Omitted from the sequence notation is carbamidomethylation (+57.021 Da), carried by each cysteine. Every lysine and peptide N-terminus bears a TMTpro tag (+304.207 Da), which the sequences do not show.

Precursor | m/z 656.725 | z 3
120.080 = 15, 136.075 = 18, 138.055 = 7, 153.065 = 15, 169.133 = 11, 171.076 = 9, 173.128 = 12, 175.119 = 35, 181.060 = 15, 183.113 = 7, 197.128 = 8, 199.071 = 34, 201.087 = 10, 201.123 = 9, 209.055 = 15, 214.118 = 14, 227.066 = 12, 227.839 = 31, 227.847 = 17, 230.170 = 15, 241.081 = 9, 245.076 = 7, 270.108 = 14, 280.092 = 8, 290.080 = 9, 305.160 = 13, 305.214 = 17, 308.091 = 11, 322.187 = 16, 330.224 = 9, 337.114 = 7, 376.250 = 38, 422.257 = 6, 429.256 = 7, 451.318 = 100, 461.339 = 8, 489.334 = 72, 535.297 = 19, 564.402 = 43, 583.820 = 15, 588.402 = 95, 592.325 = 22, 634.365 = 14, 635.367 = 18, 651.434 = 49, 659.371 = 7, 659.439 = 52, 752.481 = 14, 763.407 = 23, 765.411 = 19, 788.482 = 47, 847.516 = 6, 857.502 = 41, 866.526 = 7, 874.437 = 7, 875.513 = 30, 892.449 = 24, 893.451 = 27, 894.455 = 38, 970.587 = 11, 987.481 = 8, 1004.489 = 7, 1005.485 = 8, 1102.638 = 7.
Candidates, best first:
- AIVAESLNNTSIK: very high
Modifications: only the fixed ones
Calculated mass: 1967.1548 Da
Bonds covered: 11 of 12
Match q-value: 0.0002
Protein match: Replication factor C subunit 1 (RFC1, P35251)
Organism: Homo sapiens
Annotated peaks:
120.080 = 15 = ?, 136.075 = 18 = ?, 138.055 = 7 = ?, 153.065 = 15 = ?, 169.133 = 11 = ?, 171.076 = 9 = ?, 173.128 = 12 = int. SL-CO, 175.119 = 35 = ?, 181.060 = 15 = ?, 183.113 = 7 = int. SL-H2O, 197.128 = 8 = ?, 199.071 = 34 = ?, 201.087 = 10 = int. AE, 201.123 = 9 = int. SL, 209.055 = 15 = ?, 214.118 = 14 = ?, 227.066 = 12 = ?, 227.839 = 31 = ?, 227.847 = 17 = ?, 230.170 = 15 = ?, 241.081 = 9 = ?, 245.076 = 7 = ?, 270.108 = 14 = ?, 280.092 = 8 = ?, 290.080 = 9 = ?, 305.160 = 13 = ?, 305.214 = 17 = whole tag, 308.091 = 11 = ?, 322.187 = 16 = ?, 330.224 = 9 = ?, 337.114 = 7 = ?, 376.250 = 38 = b1, 422.257 = 6 = ?, 429.256 = 7 = ?, 451.318 = 100 = y1, 461.339 = 8 = a2, 489.334 = 72 = b2, 535.297 = 19 = ?, 564.402 = 43 = y2, 583.820 = 15 = ?, 588.402 = 95 = b3, 592.325 = 22 = ?, 634.365 = 14 = ?, 635.367 = 18 = ?, 651.434 = 49 = y3, 659.371 = 7 = ?, 659.439 = 52 = b4, 752.481 = 14 = y4, 763.407 = 23 = ?, 765.411 = 19 = ?, 788.482 = 47 = b5, 847.516 = 6 = a6, 857.502 = 41 = b6-H2O, 866.526 = 7 = y5, 874.437 = 7 = ?, 875.513 = 30 = b6, 892.449 = 24 = ?, 893.451 = 27 = ?, 894.455 = 38 = ?, 970.587 = 11 = b7-H2O, 987.481 = 8 = ?, 1004.489 = 7 = ?, 1005.485 = 8 = ?, 1102.638 = 7 = b8.

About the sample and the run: In terms of species, the sample is from Homo sapiens. Conditions of this sample: method: TMTpro 18-plex, Orbitrap HCD MS2. Enzyme: trypsin. Which fragmentation method? HCD.